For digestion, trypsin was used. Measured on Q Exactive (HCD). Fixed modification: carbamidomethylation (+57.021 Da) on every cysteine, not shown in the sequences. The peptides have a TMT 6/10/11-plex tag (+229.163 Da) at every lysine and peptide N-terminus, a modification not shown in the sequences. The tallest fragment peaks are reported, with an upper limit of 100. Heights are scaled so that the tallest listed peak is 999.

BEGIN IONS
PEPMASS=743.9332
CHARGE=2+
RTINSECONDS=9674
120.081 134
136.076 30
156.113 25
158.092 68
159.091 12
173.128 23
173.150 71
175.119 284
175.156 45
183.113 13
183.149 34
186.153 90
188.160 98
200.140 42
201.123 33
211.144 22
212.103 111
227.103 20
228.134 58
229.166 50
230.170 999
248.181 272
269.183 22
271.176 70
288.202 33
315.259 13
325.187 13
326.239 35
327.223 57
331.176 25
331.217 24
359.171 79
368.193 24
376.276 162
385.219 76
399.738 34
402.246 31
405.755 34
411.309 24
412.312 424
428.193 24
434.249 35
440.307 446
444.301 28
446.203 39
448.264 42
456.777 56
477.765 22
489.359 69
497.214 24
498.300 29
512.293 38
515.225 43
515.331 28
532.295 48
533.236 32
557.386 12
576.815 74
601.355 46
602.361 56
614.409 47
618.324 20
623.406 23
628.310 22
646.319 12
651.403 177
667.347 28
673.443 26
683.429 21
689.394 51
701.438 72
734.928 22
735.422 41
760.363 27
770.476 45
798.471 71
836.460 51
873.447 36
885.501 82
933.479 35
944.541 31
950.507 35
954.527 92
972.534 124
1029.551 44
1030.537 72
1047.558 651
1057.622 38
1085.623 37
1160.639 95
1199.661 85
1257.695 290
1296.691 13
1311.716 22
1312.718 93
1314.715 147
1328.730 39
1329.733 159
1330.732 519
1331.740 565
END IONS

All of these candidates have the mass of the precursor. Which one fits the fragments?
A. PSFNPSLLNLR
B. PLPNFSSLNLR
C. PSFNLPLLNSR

PLPNFSSLNLR, option B. b and y ion matches: 9 for A, 18 for B and 5 for C.

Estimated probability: 99%
Fragment assignments:
imm(F): 120.081
y1-NH3: 158.092
y1: 175.119
whole tag: 230.170
y2-NH3: 271.176
y2: 288.202
LPN internal: 325.187
b1: 327.223
PNF internal: 359.171
y3-NH3: 385.219
y3: 402.246
a2: 412.312
b2: 440.307
PNFS internal: 446.203
y4-NH3: 498.300
y4: 515.331
PNFSS internal: 533.236
y5: 602.361
a4: 623.406
PNFSSL internal: 646.319
b4: 651.403
y6: 689.394
prec-H2O 2+: 734.928
prec-NH3 2+: 735.422
a5: 770.476
b5: 798.471
y7: 836.460
b6: 885.501
y8-NH3: 933.479
a7: 944.541
y8: 950.507
b7-H2O: 954.527
b7: 972.534
y9-H2O: 1029.551
y9-NH3: 1030.537
y9: 1047.558
a8: 1057.622
b8: 1085.623
y10: 1160.639
b9: 1199.661